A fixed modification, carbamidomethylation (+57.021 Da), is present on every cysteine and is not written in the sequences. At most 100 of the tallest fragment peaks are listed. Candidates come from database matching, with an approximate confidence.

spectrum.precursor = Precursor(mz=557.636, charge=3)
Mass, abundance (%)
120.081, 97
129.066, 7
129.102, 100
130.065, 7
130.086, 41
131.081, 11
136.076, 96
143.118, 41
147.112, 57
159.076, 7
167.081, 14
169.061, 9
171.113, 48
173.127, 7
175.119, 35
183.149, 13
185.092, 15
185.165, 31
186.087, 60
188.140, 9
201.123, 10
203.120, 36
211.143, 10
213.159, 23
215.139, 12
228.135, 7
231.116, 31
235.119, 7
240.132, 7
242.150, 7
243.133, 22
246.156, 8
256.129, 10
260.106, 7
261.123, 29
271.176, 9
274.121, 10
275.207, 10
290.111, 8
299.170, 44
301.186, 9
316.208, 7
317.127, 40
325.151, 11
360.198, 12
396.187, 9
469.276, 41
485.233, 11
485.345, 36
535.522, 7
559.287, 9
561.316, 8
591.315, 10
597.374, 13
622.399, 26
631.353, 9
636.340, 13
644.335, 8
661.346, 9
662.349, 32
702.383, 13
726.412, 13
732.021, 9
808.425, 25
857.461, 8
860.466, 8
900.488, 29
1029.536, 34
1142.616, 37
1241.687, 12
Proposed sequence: LGQMVLEYDHPLKK (very high, 99%)
Calculated monoisotopic mass: 1669.8862 Da
Matched intensity: 43%
Backbone bonds with an ion: 10 of 13
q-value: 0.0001
Protein's organism: Homo sapiens
Observed mass: 1669.886 Da
Residues whose order the peaks leave open: L1-G2, Y8-D9, P11-L12
Fragment annotation: 129.102 -> y1-18, 130.086 -> y1-17, 136.076 -> imm(Y), 143.118 -> a2, 147.112 -> y1, 171.113 -> b2, 271.176 -> a3, 275.207 -> y2, 299.170 -> b3, 317.127 -> int(GQM), 485.345 -> y4, 622.399 -> y5, 900.488 -> y7, 1029.536 -> y8, 1142.616 -> y9, 1241.687 -> y10

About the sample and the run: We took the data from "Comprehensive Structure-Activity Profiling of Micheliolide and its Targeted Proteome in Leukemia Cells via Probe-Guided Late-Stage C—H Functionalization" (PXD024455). In terms of species, the sample is from Homo sapiens. Sample conditions: strain: M9-ENL1; material: cell lysate; extract: neutravidin pull-down with biotinylated micheliolide probe. The peptides come from proteins digested with trypsin. These are HCD spectra acquired on Q Exactive Plus.